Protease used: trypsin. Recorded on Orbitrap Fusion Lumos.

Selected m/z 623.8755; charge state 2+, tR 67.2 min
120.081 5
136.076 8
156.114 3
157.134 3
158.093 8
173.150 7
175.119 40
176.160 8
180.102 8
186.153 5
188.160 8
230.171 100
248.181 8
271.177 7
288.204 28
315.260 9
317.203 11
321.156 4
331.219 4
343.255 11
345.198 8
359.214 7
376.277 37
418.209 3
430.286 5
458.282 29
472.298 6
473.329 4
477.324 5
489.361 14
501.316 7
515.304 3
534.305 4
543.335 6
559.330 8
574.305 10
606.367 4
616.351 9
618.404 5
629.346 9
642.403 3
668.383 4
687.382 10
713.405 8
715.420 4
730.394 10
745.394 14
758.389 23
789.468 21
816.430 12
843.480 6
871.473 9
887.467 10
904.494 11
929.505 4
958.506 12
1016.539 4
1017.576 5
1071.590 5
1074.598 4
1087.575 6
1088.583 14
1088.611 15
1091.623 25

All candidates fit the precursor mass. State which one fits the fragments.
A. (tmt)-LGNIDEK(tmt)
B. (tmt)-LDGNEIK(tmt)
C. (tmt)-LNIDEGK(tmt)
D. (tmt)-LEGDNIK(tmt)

(tmt)-LDGNEIK(tmt), labeled B. The number of matched b and y ions is 4 for A, 11 for B, 4 for C and 7 for D.

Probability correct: 0.99
Peak labels: tag ion = 230.171, a1 = 315.260, b1 = 343.255, y1 = 376.277, a2 = 430.286, b2 = 458.282, y2 = 489.361, b3 = 515.304, y3 = 618.404, b4 = 629.346, y4-NH3 = 715.420, a5 = 730.394, b5 = 758.389, y5 = 789.468, a6 = 843.480, b6 = 871.473, y6-NH3 = 887.467, y6 = 904.494
Looks chimeric with: (tmt)-SLEGEAAALR (2+), giving y1 = 175.119, y2 = 288.204, y5 = 501.316, b3 = 559.330, b4 = 616.351, y7 = 687.382, b5 = 745.394, b6 = 816.430, y9 = 929.505, b8 = 958.506, b9 = 1071.590